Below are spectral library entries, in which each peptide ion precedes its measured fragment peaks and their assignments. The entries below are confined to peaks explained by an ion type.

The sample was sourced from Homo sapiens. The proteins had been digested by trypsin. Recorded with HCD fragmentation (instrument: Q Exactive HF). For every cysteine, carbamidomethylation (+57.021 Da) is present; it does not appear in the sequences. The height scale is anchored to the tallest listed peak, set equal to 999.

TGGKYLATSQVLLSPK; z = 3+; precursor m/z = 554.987
129.103	999	y1-H2O+
136.076	330	Y immonium
159.077	470	b2+
216.098	360	b3+
244.166	987	y2+
331.196	931	y3+
444.279	345	y4+
557.366	991	y5+
656.434	791	y6+
691.374	463	b7+
ID confidence: near certain

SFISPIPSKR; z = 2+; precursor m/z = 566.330
84.081	637	K-NH3 immonium
86.097	999	L/I immonium
175.119	332	y1+
201.123	268	IS internal
207.113	601	a2+
235.108	703	b2+
487.301	305	y4+
697.434	648	y6+
784.462	670	y7+
ID confidence: near certain

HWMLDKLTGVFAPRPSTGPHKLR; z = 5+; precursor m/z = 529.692
215.140	122	LT internal
235.118	117	PH internal
296.151	277	a2+
324.145	310	b2+
416.298	118	y3+
453.737	126	b7-H2O++
455.182	145	b3+
462.740	135	b7++
488.610	205	y13+++
521.636	151	y14+++
526.287	190	parent-NH3^5
526.493	224	parent-NH3^5 isotope
553.365	92	y4+
574.327	201	y16+++
623.361	334	y11++
658.881	297	y12++
683.297	360	b5+
732.415	999	y13++
810.457	202	y15++
811.395	127	b6+
860.986	215	y16++
ID confidence: near certain

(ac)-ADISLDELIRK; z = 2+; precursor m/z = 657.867
102.056	93	E immonium
114.055	102	b1+
129.103	582	y1-H2O+
147.113	72	y1+
173.129	191	IS-CO internal
201.124	294	IS internal
229.082	227	b2+
298.141	68	DIS-H2O internal
303.215	131	y2+
314.169	200	a3+
316.153	62	DIS internal
342.165	288	b3+
411.186	187	b4-H2O+
429.196	104	b4+
487.287	224	y8++
529.382	76	y4+
543.829	161	y9++
773.453	406	y6+
886.541	318	y7+
955.552	92	y8-H2O+
973.569	999	y8+
ID confidence: near certain

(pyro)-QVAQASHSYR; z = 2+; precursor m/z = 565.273
84.045	313	a1+
175.119	398	y1+
282.141	399	b3+
299.169	564	VAQ internal
338.184	424	y2+
410.203	530	b4+
415.695	407	y7-H2O++
425.213	489	y3+
556.762	641	parent-NH3++
562.270	479	y4+
649.306	916	y5+
720.339	999	y6+
ID confidence: near certain